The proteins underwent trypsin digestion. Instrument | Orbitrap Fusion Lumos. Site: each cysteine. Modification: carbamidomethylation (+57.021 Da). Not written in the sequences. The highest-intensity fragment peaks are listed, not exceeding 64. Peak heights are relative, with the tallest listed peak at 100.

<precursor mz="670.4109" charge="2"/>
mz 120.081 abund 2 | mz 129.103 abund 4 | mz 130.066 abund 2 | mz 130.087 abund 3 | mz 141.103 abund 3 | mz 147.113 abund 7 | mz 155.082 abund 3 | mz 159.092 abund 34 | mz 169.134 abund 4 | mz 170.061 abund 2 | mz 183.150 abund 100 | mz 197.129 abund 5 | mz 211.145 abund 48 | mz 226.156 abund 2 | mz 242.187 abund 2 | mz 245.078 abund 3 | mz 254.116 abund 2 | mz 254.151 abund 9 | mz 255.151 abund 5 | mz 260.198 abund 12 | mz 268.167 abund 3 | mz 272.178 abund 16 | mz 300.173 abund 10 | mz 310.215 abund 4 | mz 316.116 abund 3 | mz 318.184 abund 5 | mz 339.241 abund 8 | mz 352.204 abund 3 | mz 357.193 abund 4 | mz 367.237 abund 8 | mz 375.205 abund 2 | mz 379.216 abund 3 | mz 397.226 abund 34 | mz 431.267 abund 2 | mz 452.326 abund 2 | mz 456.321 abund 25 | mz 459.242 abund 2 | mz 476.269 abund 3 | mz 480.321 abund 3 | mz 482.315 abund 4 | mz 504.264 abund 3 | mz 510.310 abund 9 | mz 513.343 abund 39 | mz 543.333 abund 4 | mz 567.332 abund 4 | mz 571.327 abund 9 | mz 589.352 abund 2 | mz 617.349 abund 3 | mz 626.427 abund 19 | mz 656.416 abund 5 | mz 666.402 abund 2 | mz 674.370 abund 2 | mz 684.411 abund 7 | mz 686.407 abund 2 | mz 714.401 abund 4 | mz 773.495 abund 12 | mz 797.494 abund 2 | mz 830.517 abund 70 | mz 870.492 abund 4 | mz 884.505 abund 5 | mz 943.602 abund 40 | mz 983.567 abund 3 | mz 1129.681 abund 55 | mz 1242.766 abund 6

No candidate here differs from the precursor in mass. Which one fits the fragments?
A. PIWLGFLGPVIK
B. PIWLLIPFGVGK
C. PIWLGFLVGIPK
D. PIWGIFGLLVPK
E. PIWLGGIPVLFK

The peptide is PIWLGFLGPVIK (A). Matched b and y ions: 16 for A, 8 for B, 14 for C, 12 for D and 10 for E.

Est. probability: 99%
What each peak is:
ion	m/z
immonium F	120.08
y1-H2O	129.10
y1-NH3	130.09
y1	147.11
int GP	155.08
immonium W	159.09
int PV-CO	169.13
a2	183.15
int PV	197.13
b2	211.15
y2-H2O	242.19
int GPV	254.15
y2	260.20
int LGP	268.17
int IW-CO	272.18
int IW	300.17
int PVI	310.22
int LGF	318.18
int WLG	357.19
int LGPV	367.24
int GFLG	375.21
b3-H2O	379.22
b3	397.23
int LGFL	431.27
y4	456.32
a4	482.32
int WLGF	504.26
b4	510.31
y5	513.34
b5	567.33
y6	626.43
a6	686.41
b6	714.40
y7	773.50
y8	830.52
b8	884.51
y9	943.60
y10	1129.68
y11	1242.77